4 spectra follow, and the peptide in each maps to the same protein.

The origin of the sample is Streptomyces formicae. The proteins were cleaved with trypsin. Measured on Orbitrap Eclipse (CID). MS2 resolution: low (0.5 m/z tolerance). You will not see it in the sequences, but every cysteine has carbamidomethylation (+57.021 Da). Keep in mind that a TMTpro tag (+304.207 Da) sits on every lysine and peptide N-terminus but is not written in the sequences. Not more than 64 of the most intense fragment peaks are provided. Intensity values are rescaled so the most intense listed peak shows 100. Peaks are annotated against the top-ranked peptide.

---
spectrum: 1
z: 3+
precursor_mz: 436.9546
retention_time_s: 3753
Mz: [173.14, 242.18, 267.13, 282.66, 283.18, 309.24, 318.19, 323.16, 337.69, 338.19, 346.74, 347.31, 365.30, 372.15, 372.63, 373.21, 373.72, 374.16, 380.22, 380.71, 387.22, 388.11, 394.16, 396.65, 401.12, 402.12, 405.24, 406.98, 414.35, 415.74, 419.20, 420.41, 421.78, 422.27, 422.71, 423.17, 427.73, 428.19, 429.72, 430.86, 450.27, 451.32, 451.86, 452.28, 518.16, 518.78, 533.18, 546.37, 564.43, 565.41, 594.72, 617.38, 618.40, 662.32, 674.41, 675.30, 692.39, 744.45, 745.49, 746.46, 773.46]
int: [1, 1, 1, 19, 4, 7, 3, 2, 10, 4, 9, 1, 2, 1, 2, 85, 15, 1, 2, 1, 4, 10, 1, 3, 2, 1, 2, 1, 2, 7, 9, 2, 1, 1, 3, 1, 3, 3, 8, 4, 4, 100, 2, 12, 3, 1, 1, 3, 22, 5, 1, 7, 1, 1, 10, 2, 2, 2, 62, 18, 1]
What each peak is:
  451.32 y1
  564.43 y2
  282.66 y2^2+
  318.19 y3^2+
  692.39 y4
  346.74 y4^2+
  617.38 b3
  674.41 b4
  337.69 b4^2+
  745.49 b5
  373.21 b5^2+
  565.41 y2 isotope
  618.40 b3 isotope
  675.30 b4 isotope
  746.46 b5 isotope
Rank 1: QLAGALK
Reliability: 98%

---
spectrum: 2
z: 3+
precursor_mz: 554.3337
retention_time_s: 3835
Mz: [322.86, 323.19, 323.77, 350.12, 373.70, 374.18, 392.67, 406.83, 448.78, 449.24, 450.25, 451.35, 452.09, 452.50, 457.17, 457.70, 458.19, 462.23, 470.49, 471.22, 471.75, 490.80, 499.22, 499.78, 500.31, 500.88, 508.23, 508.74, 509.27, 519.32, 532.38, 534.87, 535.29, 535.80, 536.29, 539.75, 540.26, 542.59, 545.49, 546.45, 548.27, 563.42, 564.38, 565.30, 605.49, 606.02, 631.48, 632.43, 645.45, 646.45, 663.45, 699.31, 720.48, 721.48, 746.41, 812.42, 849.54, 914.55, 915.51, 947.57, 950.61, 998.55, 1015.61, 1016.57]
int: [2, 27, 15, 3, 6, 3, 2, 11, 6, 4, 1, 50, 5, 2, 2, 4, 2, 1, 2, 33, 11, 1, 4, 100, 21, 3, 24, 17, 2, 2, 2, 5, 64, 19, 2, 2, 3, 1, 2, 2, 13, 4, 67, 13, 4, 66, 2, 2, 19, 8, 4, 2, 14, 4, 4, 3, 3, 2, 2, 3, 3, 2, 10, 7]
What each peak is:
  451.35 y1
  564.38 y2
  663.45 y3
  720.48 y4
  849.54 y5
  812.42 b5
  406.83 b5^2+
  471.22 b6^2+
  998.55 b7
  499.78 b7^2+
  606.02 b9^2+
  645.45 y3-H2O
  1015.61 y7-H2O
  508.23 y7-H2O^2+
  565.30 y2 isotope
  721.48 y4 isotope
  1016.57 y7-H2O isotope
Rank 1: HADALEGVIK
Reliability: 99%

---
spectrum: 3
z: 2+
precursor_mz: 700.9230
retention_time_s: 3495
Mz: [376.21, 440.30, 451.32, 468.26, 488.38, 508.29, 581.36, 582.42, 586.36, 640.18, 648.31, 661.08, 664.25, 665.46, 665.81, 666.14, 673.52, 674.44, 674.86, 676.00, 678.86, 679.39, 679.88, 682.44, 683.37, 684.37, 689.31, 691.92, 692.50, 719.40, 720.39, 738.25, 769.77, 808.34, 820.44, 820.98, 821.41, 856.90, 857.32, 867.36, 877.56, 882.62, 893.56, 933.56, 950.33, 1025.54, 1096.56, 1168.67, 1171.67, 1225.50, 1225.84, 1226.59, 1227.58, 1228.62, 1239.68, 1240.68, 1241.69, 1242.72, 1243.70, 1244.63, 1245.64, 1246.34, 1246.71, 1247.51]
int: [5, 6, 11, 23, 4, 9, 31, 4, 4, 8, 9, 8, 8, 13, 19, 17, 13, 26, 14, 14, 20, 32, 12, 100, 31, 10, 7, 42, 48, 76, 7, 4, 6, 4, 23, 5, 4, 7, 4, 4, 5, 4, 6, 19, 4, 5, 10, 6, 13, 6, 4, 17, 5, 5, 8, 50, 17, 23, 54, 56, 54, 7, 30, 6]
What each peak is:
  451.32 y1
  508.29 y2
  719.40 y4
  820.44 y5
  933.56 y6
  468.26 b1
  581.36 b2
  682.44 b3
  893.56 b5
  440.30 a1
  691.92 prec-H2O^2+
  582.42 b2 isotope
  683.37 b3 isotope
  720.39 y4 isotope
Rank 1: YLTPNGK
Reliability: 99%

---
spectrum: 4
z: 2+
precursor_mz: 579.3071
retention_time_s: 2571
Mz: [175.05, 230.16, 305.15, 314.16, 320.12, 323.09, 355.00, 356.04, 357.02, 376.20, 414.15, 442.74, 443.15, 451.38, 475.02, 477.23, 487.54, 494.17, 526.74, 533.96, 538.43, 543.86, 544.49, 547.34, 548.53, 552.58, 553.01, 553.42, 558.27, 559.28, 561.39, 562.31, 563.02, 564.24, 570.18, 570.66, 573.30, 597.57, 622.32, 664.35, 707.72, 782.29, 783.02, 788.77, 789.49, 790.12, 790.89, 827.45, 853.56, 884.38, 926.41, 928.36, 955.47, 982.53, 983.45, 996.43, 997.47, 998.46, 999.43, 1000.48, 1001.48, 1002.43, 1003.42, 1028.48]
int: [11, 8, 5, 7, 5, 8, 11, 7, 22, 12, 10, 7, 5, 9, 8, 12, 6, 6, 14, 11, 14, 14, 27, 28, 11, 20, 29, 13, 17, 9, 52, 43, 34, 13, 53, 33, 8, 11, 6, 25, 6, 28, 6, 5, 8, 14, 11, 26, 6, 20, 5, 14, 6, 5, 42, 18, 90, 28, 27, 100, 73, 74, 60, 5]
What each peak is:
  175.05 y1
  494.17 y4
  622.32 y6
  782.29 y7
  376.20 b1
  664.35 b4
  827.45 b5
  884.38 b6
  983.45 b7
  314.16 y3-NH3
  477.23 y4-NH3
  955.47 a7
  570.18 prec-H2O^2+
Rank 1: ACGAYGVR
Reliability: 99%

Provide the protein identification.
Pyruvate oxidase [ubiquinone, cytochrome] (KY5_6387, A0A291QIY2).

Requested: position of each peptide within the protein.
HADALEGVIK (340-349), YLTPNGK (394-400), ACGAYGVR (497-504), QLAGALK (510-516).

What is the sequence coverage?
Coverage by residue: 32 of 580 (6%).